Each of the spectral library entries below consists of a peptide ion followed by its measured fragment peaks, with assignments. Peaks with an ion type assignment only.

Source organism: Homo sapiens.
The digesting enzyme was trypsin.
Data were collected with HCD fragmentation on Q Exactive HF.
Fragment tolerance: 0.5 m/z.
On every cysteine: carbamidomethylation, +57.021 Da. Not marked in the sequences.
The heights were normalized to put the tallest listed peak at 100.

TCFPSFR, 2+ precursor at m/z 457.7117
157.11 11 y1-H2O
175.15 36 y1
234.17 17 a2
244.12 10 b2-H2O
253.83 12 y4²⁺
262.08 37 b2
305.17 6 y2-NH3
322.10 7 y2
409.18 11 b3 or y3
488.28 8 y4-H2O or b4-H2O
489.26 16 y4-NH3
506.28 100 y4
507.24 11 y4 13C
636.33 10 y5-NH3
653.27 75 y5
654.37 14 y5 13C
813.37 11 y6
Match confidence: 0.99